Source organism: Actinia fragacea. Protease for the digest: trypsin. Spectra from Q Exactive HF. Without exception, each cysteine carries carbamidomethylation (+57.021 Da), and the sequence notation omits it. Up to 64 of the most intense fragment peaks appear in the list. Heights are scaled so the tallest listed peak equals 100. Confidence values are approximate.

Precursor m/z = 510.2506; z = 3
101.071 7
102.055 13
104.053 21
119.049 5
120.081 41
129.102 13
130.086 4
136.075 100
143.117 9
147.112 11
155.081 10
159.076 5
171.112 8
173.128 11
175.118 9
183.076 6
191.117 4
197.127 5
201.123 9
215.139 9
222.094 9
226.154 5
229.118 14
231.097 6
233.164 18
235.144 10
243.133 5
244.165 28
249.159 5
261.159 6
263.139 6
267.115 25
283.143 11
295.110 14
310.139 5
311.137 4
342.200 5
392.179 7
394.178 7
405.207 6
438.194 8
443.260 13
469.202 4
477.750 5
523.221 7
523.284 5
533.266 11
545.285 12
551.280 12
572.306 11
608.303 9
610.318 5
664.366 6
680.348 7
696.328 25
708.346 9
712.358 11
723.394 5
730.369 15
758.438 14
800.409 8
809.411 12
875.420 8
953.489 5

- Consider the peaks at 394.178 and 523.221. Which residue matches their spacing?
  With a residue mass of 129.043, glutamate (E) matches the gap of 129.043.

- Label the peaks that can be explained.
  imm Q (101.071) | imm E (102.055) | imm M (104.053) | y1-H2O (129.102) | y1-NH3 (130.086) | imm Y (136.075) | y1 (147.112) | y2-H2O (226.154) | y2 (244.165) | a2 (267.115) | b2 (295.110) | internal-VEL (342.200) | internal-YVE (392.179) | b3 (394.178) | y4 (443.260) | b4 (523.221) | y5 (572.306) | y7-H2O (712.358) | y7 (730.369) | y8-H2O (875.420)

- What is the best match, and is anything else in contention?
  MYVELYGTEAQPK
Confidence: 99%

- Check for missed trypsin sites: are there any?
  The peptide contains none.

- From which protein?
  Uncharacterized protein LOC116296688 (LOC116296688, A0A6P8HZ90, Actinia tenebrosa), residues 894 to 906.